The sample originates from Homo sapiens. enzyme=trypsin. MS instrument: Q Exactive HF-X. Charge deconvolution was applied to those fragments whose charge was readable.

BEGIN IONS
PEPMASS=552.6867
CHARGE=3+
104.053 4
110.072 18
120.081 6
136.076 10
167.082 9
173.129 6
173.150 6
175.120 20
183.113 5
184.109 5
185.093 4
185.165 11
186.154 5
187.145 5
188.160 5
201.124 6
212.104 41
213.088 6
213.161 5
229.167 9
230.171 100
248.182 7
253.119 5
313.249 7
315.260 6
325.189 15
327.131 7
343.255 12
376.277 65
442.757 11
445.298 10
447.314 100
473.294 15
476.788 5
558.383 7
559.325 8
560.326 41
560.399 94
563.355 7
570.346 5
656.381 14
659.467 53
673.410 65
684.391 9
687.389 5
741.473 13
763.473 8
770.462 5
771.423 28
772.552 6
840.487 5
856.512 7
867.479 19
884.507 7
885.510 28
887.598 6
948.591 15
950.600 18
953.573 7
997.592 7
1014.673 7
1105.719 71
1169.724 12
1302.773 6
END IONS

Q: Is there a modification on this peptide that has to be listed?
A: The answer is yes: a TMT 6/10/11-plex tag on K3 and a TMT 6/10/11-plex tag on K11.

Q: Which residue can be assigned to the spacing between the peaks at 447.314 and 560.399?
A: With a residue mass of 113.084, leucine or isoleucine (L/I) matches the gap of 113.085.

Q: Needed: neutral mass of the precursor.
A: Result 1655.038 Da; calc: (m/z − 1.00728) × 3.

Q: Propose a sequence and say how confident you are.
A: LSK[+229.1629]DPNIVIAK[+229.1629], probability 99%

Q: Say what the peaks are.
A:
m/z 376.277: y1
m/z 447.314: y2
m/z 560.399: y3
m/z 659.467: y4
m/z 772.552: y5
m/z 201.124: b2
m/z 558.383: b3
m/z 673.410: b4
m/z 770.462: b5
m/z 884.507: b6
m/z 442.757: b6^2
m/z 997.592: b7
m/z 763.473: y10-NH3^2
m/z 183.113: b2-H2O
m/z 656.381: b4-NH3
m/z 867.479: b6-NH3
m/z 173.129: a2
m/z 856.512: a6
m/z 184.109: internal-PN-CO
m/z 185.093: internal-DP-CO
m/z 185.165: internal-IV-CO
m/z 212.104: internal-PN
m/z 213.088: internal-DP
m/z 213.161: internal-IV
m/z 325.189: internal-PNI
m/z 327.131: internal-DPN
m/z 445.298: internal-SK[+229.1629]
m/z 473.294: internal-K[+229.1629]D
m/z 560.326: internal-SK[+229.1629]D
m/z 570.346: internal-K[+229.1629]DP
m/z 684.391: internal-K[+229.1629]DPN
m/z 230.171: tag ion

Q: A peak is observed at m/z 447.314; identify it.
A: At m/z 447.314 the ion is y2, which denotes the last 2 residues (AK), charge 1+.

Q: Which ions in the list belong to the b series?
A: b2, b3, b4, b5, b6 and b7.